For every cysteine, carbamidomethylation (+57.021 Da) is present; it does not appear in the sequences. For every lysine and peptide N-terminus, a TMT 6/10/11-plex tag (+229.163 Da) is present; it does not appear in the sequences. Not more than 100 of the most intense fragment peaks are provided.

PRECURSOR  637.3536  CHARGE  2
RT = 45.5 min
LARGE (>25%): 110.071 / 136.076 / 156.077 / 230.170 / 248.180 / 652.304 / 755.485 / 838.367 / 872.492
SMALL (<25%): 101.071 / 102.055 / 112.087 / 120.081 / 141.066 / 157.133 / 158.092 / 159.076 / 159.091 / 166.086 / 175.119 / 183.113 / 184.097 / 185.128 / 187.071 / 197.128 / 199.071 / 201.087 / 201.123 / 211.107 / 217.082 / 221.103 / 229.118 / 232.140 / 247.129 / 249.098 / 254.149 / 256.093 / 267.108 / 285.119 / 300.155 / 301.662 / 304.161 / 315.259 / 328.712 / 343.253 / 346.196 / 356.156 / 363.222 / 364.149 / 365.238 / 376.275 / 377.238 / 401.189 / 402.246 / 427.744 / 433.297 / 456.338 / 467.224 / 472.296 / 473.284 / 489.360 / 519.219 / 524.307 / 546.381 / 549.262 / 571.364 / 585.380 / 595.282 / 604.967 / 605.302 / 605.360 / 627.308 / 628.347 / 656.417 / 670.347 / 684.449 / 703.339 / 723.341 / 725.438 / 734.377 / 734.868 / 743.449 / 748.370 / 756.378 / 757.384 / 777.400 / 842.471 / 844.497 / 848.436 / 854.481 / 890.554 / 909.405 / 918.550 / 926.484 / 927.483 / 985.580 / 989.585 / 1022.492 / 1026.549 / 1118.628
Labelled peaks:
| m/z | ion |
|---|---|
| 156.077 | y1 +H |
| 285.119 | y2 +E |
| 356.156 | y3 +A |
| 519.219 | y4 +Y |
| 703.339 | y6 +LA |
| 343.253 | b1 +L |
| 456.338 | b2 +L |
| 571.364 | b3 +D |
| 684.449 | b4 +L |
| 755.485 | b5 +A |
| 918.550 | b6 +Y |
| 989.585 | b7 +A |
| 1118.628 | b8 +E |
| 267.108 | y2-H2O |
| 315.259 | a1 |
| 890.554 | a6 |
| 628.347 | precursor-H2O++ |
| 300.155 | internal DLA |
| 364.149 | internal YAE |
| 102.055 | imm(E) |
| 110.071 | imm(H) |
| 136.076 | imm(Y) |
| 230.170 | cleaved tag |
Proposed sequence: LLDLAYAEH
Conf.: 99%
Lower-ranked matches: none found
Formula: C56[13C]4H93N12[15N]O17; Theoretical neutral mass: 1272.6917 Da; Share of listed intensity explained: 42%; Backbone bonds with an ion: 8 of 8; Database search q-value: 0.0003; Source protein: Heterodisulfide reductase subunit B (E8L03_07130, A0ABX6NER2); Position in protein: 214-222; Measured neutral mass: 1272.693 Da; Specificity: one end was not made by the enzyme

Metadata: The sample comes from Oceanidesulfovibrio marinus. Recorded for this sample: run type: fraction series; strain: CS1; material: cells. The proteins were cleaved with trypsin. Measured on Q Exactive Plus (HCD).